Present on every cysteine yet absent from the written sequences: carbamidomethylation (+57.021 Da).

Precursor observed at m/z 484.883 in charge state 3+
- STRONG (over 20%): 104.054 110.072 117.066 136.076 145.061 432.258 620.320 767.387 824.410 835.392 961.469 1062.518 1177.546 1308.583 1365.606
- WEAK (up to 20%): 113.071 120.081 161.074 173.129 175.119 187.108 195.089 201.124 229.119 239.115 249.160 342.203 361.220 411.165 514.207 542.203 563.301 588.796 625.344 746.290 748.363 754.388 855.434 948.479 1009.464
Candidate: SGMDTHGFGMASVR
Estimated confidence: 0.99
Lower-ranked matches: none close
Modifications: none; Protein: 2-amino-3-ketobutyrate coenzyme A ligase (kbl, A0A7H8UBI7); Protein positions: 67-80; Observed mass: 1451.627 Da
Interpreted peaks:
imm(M)	104.05
imm(H)	110.07
a2	117.07
imm(F)	120.08
b2	145.06
y1	175.12
int(SV)	187.11
int(HG)	195.09
int(TH)	239.12
y3	361.22
int(DTHG)	411.17
y4	432.26
y5	563.30
y6	620.32
y7	767.39
y8	824.41
y9	961.47
y10	1062.52
y11	1177.55
y12	1308.58
y13	1365.61

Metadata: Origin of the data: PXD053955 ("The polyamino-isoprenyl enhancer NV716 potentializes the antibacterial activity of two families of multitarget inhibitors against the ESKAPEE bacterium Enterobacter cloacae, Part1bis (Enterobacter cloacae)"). The sample derives from Enterobacter cloacae. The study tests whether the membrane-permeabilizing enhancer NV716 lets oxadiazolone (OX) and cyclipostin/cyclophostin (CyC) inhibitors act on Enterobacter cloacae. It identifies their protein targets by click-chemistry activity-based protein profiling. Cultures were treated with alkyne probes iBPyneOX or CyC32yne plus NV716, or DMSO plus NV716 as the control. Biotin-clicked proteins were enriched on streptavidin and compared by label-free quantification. Conditions of this sample: strain: ATCC 23355; material: cell lysate; extract: streptavidin enrichment of click-labelled proteins. The sample was digested using trypsin. The peptides were measured on Q Exactive Plus. Note that fragments of known charge are reported as if singly charged.